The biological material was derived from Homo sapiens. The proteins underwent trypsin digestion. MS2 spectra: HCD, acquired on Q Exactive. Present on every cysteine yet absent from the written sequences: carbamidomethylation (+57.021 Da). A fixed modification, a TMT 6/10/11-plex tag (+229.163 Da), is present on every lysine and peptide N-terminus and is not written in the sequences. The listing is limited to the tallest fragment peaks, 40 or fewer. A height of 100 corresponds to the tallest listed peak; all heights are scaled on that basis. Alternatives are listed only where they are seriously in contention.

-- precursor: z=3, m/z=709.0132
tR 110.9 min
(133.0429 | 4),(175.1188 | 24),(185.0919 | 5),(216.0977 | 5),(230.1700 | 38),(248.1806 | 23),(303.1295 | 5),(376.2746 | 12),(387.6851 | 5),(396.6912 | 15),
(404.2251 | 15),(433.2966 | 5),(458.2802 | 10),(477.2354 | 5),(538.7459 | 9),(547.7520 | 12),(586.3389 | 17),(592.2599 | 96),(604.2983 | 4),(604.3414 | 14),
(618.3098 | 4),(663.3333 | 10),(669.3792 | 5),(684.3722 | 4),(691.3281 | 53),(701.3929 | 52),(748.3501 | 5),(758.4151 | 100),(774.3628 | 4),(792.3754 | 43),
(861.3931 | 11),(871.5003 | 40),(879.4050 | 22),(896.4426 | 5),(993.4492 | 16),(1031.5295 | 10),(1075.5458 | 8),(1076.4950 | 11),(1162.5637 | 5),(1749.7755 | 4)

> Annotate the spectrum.
y7 758.4151
b3 592.2599
b4 691.3281
y6 701.3929
b5 792.3754
y8 871.5003
whole tag 230.1700
y1 175.1188
b6 879.4050
b7 993.4492
y3 404.2251
y5 604.3414
b6-H2O 861.3931
b8-H2O 1076.4950
y9 1031.5295
a4 663.3333
int. PS 185.0919
int. TSN 303.1295
b2 477.2354
int. NT 216.0977
b5-H2O 774.3628
y6-NH3 684.3722
Imm-C(cam) 133.0429

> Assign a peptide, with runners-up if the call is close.
SCDVTSNTCLGPSIQTR [0.99]